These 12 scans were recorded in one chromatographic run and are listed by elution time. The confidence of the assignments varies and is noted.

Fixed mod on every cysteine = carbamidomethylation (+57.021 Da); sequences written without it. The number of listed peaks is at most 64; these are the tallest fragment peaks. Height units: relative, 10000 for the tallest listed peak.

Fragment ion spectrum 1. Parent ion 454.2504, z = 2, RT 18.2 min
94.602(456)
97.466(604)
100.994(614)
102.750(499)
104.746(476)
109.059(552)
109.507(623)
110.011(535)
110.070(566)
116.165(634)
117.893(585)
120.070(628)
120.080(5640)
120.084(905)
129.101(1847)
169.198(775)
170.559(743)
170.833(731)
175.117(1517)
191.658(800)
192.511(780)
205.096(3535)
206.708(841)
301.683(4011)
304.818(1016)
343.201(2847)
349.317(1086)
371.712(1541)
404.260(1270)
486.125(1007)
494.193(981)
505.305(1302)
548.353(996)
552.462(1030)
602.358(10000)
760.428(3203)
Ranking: {"FGTPTTKR": "secure"}
Mods: none; Intensity explained: 63%; Protein: HTH OST-type domain-containing protein (Fjoh_2410, A5FH80); Stretches of unproven order: T6-K7
Annotated peaks: y1 = 175.117; y3 = 404.260; y4 = 505.305; y5 = 602.358; y5++ = 301.683; y7 = 760.428; b2 = 205.096; y6-H2O++ = 343.201; y7-H2O++ = 371.712; immonium F = 120.080

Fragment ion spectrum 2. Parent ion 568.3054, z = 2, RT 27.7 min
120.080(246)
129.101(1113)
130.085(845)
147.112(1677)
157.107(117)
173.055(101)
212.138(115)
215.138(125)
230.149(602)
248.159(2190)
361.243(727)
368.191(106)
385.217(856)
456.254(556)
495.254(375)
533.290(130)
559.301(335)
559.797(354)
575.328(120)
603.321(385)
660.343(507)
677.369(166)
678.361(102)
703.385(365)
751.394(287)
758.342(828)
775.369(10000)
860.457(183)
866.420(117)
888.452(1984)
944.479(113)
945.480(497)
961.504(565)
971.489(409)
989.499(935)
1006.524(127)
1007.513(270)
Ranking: {"RIDAFGDITK": "secure"}
Mods: none; Intensity explained: 93%; Protein: Nitrilase/cyanide hydratase and apolipoprotein N-acyltransferase (Fjoh_3416, A5FEE2); Stretches of unproven order: R1-I2
Annotated peaks: y1 = 147.112; y2 = 248.159; y3 = 361.243; y5 = 533.290; y7 = 751.394; y8 = 866.420; b3 = 385.217; b4 = 456.254; b5 = 603.321; b6 = 660.343; b7 = 775.369; b8 = 888.452; b9 = 989.499; b9++ = 495.254; y1-H2O = 129.101; y1-NH3 = 130.085; y2-H2O = 230.149; b3-NH3 = 368.191; b7-NH3 = 758.342; b9-H2O = 971.489; a5 = 575.328; a8 = 860.457; a9 = 961.504; parent-H2O++ = 559.301; parent-NH3++ = 559.797; internal GD = 173.055; internal IT = 215.138; immonium F = 120.080

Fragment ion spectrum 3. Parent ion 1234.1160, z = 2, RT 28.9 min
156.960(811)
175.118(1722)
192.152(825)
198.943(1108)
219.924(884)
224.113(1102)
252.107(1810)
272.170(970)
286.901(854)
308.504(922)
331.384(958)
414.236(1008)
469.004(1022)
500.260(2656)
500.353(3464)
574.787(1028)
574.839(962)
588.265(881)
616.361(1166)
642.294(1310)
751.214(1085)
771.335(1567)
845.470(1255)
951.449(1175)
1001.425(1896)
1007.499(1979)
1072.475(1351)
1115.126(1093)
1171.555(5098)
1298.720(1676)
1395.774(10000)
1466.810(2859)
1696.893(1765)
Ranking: {"YLNHNETEAPPKVEETDIVLR": "probable"}
Mods: none; Intensity explained: 52%; Protein: Sodium/hydrogen exchanger (Fjoh_5016, A5F9V8); Stretches of unproven order: Y1-N5, T7-E8, P11-E14, E15-D17, I18-L20
Annotated peaks: y1 = 175.118; y4 = 500.353; y7 = 845.470; y11 = 1298.720; y12 = 1395.774; y13 = 1466.810; y15 = 1696.893; b5 = 642.294; b6 = 771.335; b8 = 1001.425; internal NH-CO = 224.113; internal NH = 252.107

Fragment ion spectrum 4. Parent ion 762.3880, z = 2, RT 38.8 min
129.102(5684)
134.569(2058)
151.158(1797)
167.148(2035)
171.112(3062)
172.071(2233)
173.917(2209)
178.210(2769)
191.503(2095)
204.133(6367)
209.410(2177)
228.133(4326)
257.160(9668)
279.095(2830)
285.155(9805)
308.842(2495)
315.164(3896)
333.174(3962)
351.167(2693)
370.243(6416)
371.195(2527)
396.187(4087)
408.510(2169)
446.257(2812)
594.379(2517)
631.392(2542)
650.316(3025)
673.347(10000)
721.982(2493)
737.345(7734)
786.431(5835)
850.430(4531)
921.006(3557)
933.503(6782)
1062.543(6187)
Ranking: {"LGGGLEFISGM[+15.9949]LEGK": "secure"}
Mods: oxidation on M11; Intensity explained: 66%; Protein: DoxX family protein (Fjoh_3963, A5FCV2); Stretches of unproven order: L1-G2, L5-F7, G10-M11, G14-K15
Annotated peaks: y2 = 204.133; y3 = 333.174; y4 = 446.257; y6 = 650.316; y7 = 737.345; y8 = 850.430; b2 = 171.112; b3 = 228.133; b4 = 285.155; y1-H2O = 129.102; y3-H2O = 315.164; y7-CH4SO = 673.347; y8-CH4SO = 786.431; y9-CH4SO = 933.503; y10-CH4SO = 1062.543; a4 = 257.160; internal GGG = 172.071

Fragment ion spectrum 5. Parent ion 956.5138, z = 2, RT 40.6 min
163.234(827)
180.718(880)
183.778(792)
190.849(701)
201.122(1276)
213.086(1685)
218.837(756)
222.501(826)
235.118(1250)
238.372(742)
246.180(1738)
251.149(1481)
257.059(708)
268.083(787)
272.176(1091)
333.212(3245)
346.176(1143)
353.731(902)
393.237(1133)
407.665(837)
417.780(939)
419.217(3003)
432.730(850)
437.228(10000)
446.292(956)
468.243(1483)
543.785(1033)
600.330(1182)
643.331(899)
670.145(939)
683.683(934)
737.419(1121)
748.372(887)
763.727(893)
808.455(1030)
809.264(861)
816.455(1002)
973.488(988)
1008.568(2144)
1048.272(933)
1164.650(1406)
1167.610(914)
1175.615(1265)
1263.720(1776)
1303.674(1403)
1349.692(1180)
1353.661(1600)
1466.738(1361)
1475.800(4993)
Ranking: {"WLHPDVGVSLAQYLSVK": "secure"}
Mods: none; Intensity explained: 67%; Protein: Metallophosphoesterase (Fjoh_0595, A5FME0); Stretches of unproven order: W1-H3, P4-D5, G7-V8, S9-L10, V16-K17
Annotated peaks: y2 = 246.180; y3 = 333.212; y4 = 446.292; y6 = 737.419; y7 = 808.455; y9 = 1008.568; y11 = 1164.650; y12 = 1263.720; y14 = 1475.800; b3 = 437.228; b6 = 748.372; b11 = 1175.615; b12 = 1303.674; b13 = 1466.738; b3-H2O = 419.217; b9-H2O = 973.488; b10-H2O++ = 543.785; b12-H2O++ = 643.331; a2 = 272.176; internal SL = 201.122; internal PD = 213.086; internal HP = 235.118; internal LH = 251.149; internal PDVGV = 468.243

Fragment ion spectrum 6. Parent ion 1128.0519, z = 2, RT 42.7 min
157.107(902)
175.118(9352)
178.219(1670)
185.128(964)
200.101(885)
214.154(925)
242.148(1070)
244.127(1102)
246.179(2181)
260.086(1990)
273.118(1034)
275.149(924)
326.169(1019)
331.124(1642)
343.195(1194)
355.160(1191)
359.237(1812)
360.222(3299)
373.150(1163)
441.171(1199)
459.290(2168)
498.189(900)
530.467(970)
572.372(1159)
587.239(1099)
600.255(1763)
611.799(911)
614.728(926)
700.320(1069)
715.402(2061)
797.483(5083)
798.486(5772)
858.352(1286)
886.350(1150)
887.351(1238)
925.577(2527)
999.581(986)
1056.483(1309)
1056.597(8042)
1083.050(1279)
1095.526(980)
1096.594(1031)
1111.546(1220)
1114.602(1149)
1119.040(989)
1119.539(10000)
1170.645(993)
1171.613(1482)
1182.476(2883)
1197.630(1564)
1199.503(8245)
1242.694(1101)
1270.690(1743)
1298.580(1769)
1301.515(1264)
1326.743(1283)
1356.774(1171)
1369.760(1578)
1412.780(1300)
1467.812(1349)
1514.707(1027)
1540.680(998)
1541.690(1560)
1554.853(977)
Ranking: {"RYYGGCEVVDVIEQIAIDR": "probable"}
Mods: only the fixed ones; Intensity explained: 50%; Protein: Serine hydroxymethyltransferase (glyA, A5FEF4); Stretches of unproven order: R1-E7, I12-E13, Q14-D18
Annotated peaks: y1 = 175.118; y6 = 715.402; y9 = 1056.597; y10 = 1171.613; y11 = 1270.690; y12 = 1369.760; b7 = 886.350; b10 = 1199.503; b10++ = 600.255; b11 = 1298.580; b13 = 1540.680; y1-H2O = 157.107; y2-NH3 = 273.118; b10-NH3 = 1182.476; a7 = 858.352; parent-H2O++ = 1119.040; parent-NH3++ = 1119.539; internal IA = 185.128; internal QI-CO = 214.154; internal QI = 242.148; internal YYGG = 441.171; b7 isotope = 887.351; b13 isotope = 1541.690

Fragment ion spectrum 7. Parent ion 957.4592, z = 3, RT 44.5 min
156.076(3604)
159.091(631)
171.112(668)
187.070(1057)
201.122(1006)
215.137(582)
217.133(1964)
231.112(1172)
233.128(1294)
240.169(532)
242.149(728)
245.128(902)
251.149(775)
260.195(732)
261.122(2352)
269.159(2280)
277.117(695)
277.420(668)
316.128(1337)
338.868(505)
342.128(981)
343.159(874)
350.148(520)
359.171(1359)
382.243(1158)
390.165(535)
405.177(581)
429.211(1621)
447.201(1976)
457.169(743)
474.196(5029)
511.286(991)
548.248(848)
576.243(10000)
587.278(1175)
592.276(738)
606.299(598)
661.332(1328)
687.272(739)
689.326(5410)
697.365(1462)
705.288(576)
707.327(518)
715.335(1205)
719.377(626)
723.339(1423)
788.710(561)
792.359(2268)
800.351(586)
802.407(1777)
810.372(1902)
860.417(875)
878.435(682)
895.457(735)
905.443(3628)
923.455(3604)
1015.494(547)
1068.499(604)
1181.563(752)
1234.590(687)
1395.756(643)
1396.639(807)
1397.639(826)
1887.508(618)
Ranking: {"GETANIHSIPFNDLQFEPYWEIIH": "probable"}
Mods: none; Intensity explained: 69%; Protein: Uncharacterized protein (Fjoh_1785, A5FIZ4); Stretches of unproven order: G1-E2, T3-H7, P10-D13, L14-P18
Annotated peaks: y1 = 156.076; y2 = 269.159; y3 = 382.243; y4 = 511.286; y5 = 697.365; y6 = 860.417; b2 = 187.070; b7 = 723.339; b8 = 810.372; b9 = 923.455; b13 = 1396.639; y2-H2O = 251.149; y8-H2O = 1068.499; b8-H2O = 792.359; b9-H2O = 905.443; a9 = 895.457; internal NDL = 343.159; internal PFN = 359.171; internal EPY = 390.165; internal QFE = 405.177; internal WEI = 429.211; internal PYW = 447.201; internal PFND = 474.196; internal EPYW = 576.243; internal PFNDL = 587.278; internal YWEI = 592.276; internal PYWEI = 689.326; internal PFNDLQ = 715.335; internal PYWEII = 802.407; immonium W = 159.091; b13 isotope = 1397.639

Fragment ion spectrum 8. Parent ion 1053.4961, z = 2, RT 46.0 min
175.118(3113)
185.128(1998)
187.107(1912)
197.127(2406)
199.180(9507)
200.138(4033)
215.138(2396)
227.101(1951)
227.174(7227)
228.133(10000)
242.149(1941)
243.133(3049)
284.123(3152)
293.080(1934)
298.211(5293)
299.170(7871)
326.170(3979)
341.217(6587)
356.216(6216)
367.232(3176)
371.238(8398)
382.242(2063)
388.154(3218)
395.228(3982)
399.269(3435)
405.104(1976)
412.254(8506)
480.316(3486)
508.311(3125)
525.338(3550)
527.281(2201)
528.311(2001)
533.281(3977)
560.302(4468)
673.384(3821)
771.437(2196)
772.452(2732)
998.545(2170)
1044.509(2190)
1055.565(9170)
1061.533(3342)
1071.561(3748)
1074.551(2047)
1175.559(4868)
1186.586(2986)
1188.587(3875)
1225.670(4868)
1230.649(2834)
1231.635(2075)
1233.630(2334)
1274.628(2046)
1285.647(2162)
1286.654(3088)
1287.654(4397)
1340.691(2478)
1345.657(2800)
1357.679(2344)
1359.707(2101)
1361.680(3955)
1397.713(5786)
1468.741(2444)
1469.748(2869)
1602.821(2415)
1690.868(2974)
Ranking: {"CDEVGALMIVDEIQPGFGR": "probable"}
Mods: only the fixed ones; Intensity explained: 8%; Protein: Aminotransferase (Fjoh_2591, A5FGQ7); Stretches of unproven order: C1-E3, G5-L7, I9-Q14, P15-G18
Annotated peaks: y1 = 175.118; y5 = 533.281; y11 = 1230.649; y12 = 1361.680; y15 = 1602.821; b3 = 405.104
Likely co-fragmented peptide: LNIALLAGDGIGPEVINEAVK, charge 2, m/z 1053.59; its peaks: b2 = 228.133; b3 = 341.217; b4 = 412.254; b5 = 525.338; y5 = 560.302; y6 = 673.384; y7 = 772.452; y9 = 998.545; y10 = 1055.565; y12 = 1225.670; y13 = 1340.691; y14 = 1397.713

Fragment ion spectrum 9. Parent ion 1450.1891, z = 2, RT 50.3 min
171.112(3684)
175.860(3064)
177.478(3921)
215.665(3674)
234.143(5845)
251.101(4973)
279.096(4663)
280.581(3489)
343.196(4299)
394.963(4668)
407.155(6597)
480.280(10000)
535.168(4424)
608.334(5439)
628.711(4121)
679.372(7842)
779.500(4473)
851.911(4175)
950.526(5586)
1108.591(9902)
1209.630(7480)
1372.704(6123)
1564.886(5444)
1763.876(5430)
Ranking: {"DYAGLTGEETVYDLYTGTGTIAQFVSK": "probable"}
Mods: none; Intensity explained: 68%; Protein: RNA methyltransferase, TrmA family (Fjoh_2500, A5FGZ1); Stretches of unproven order: D1-Y2, A3-G4, L5-V11, Y12-L14, G17-T18, G19-I21, F24-V25, S26-K27
Annotated peaks: y2 = 234.143; y4 = 480.280; y5 = 608.334; y6 = 679.372; y9 = 950.526; y11 = 1108.591; y12 = 1209.630; y13 = 1372.704; y16 = 1763.876; b2 = 279.096; b4 = 407.155; a2 = 251.101; internal GL = 171.112; internal AGLT = 343.196

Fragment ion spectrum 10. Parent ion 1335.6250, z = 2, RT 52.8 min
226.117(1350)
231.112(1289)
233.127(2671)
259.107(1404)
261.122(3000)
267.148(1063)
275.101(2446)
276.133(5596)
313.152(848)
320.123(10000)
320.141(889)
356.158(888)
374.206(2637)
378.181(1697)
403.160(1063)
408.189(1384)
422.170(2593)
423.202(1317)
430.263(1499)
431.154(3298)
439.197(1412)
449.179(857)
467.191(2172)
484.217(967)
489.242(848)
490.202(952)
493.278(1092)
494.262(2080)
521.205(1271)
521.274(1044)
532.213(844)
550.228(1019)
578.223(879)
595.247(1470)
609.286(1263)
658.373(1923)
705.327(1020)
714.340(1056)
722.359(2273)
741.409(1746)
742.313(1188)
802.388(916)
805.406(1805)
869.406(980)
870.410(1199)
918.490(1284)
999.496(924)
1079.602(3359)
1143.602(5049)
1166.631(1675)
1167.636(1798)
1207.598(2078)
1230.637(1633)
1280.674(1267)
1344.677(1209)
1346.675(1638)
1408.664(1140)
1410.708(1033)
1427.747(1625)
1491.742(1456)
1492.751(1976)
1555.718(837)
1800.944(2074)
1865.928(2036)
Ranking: {"DGFFQFPYLFNSPQIM[+15.9949]LDSM[+15.9949]LK": "probable"}
Mods: oxidation on M16 and oxidation on M20; Intensity explained: 48%; Protein: Helix-turn-helix-domain containing protein, AraC type (Fjoh_3954, A5FCV9); Stretches of unproven order: D1-F3, P7-L9, N11-S12, P13-I15, S19-K22
Annotated peaks: y4 = 494.262; y5 = 609.286; y6 = 722.359; y7 = 869.406; y10 = 1207.598; y12 = 1408.664; y13 = 1555.718; b3 = 320.123; b4 = 467.191; b5 = 595.247; b6 = 742.313; y4-CH4SO = 430.263; y6-CH4SO = 658.373; y7-CH4SO = 805.406; y8-CH4SO = 918.490; y10-CH4SO = 1143.602; y11-CH4SO = 1230.637; y12-CH4SO = 1344.677; y13-CH4SO = 1491.742; b4-H2O = 449.179; b5-NH3 = 578.223; a4 = 439.197; internal PYL = 374.206; internal FPY = 408.189; internal FFQ = 423.202; internal FPYL = 521.274; internal PQIM[+15.9949]LD = 714.340; y13-CH4SO isotope = 1492.751

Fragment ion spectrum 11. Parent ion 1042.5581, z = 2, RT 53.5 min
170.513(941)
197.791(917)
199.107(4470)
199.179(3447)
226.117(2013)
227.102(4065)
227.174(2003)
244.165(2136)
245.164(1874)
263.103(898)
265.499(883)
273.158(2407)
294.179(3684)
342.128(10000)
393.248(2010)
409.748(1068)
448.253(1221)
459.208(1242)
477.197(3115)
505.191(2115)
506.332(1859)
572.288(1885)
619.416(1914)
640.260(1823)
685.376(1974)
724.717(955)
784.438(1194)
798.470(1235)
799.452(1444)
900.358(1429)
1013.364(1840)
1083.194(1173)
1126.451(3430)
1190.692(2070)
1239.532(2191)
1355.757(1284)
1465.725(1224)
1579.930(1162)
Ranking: {"LIPEDYYSEELILLVFK": "probable"}
Mods: none; Intensity explained: 40%; Protein: Uncharacterized protein (Fjoh_0685, A5FM44); Stretches of unproven order: P3-Y7, S8-E10, F16-K17
Annotated peaks: y2 = 294.179; y3 = 393.248; y4 = 506.332; y5 = 619.416; y10 = 1190.692; b2 = 227.174; b10 = 1239.532; a2 = 199.179; internal PED = 342.128; internal SEEL = 459.208; internal PEDY = 505.191

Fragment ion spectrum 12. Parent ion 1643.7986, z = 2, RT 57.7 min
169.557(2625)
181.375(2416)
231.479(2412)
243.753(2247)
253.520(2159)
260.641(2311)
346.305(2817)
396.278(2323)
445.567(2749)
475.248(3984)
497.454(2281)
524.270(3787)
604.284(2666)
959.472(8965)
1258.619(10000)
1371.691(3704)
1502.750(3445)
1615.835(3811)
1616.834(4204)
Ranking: {"EAVELLM[+15.9949]NDPETEAIIMIGEIGGQLEADAAK": "uncertain"}
Annotated peaks: y5 = 475.248; y6 = 604.284; y10 = 959.472; y13 = 1258.619; y14 = 1371.691; y15 = 1502.750; y16 = 1615.835; b5-H2O = 524.270; y16 isotope = 1616.834

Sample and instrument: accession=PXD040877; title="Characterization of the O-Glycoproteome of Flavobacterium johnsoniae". Organism of origin: Flavobacterium johnsoniae UW101. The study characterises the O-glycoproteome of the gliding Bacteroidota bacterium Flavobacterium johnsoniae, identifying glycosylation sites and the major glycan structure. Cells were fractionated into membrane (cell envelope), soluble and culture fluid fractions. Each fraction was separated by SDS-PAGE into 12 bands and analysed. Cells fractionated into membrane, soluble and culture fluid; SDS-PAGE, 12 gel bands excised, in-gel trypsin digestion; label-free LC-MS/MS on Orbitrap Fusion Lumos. The digest was prepared with trypsin. Mass spectrometer used: Orbitrap Fusion Lumos.